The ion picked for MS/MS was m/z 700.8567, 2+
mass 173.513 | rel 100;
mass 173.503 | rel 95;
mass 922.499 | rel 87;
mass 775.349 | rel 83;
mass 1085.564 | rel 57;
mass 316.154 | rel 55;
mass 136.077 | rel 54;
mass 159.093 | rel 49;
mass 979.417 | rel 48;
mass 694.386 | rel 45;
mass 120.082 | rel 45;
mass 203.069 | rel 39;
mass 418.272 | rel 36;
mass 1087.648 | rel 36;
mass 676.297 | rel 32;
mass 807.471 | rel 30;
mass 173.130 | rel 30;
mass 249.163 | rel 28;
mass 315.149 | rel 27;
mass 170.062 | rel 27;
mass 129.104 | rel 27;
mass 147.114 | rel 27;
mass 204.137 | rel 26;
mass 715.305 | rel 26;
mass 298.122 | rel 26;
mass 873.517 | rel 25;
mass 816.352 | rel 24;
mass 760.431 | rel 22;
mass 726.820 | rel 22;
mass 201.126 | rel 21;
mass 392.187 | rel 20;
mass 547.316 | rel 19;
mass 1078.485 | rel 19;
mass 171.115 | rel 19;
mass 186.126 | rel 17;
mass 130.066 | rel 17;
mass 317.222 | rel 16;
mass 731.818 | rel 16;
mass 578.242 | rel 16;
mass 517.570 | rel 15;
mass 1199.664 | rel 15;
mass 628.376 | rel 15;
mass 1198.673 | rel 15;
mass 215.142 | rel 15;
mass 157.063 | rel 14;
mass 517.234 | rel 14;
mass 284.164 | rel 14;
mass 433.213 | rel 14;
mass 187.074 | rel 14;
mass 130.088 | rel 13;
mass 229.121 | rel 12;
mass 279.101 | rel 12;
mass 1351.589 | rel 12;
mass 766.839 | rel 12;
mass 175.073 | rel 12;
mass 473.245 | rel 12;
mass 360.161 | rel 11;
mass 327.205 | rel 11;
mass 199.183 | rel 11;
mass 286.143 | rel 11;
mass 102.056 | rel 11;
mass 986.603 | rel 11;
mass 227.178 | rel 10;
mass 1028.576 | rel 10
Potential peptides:
  SDLYDLFETIGK: high, 99%
Calculated mass: 1399.6871 Da | Intensity explained: 37% | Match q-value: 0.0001 | Source protein: Serine/arginine (SR)-type shuttling mRNA binding protein HRB1 (HRB1, P38922) | Organism: Saccharomyces cerevisiae | Measured neutral mass: 1399.699 Da
Interpreted peaks:
mz,ion
147.114,y1
204.137,y2
317.222,y3
418.272,y4
547.316,y5
694.386,y6
807.471,y7
922.499,y8
1085.564,y9
203.069,b2
316.154,b3
129.104,y1-H2O
130.088,y1-NH3
186.126,y2-H2O
175.073,a2
392.187,DLY internal
102.056,immonium E
120.082,immonium F
136.077,immonium Y

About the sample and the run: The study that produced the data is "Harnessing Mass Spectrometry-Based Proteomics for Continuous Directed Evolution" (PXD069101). Sample from Saccharomyces cerevisiae. Sample conditions: method: nano C18 LC, Orbitrap Fusion DDA, label-free. Digestion protease: trypsin. The peptide ions were fragmented by HCD.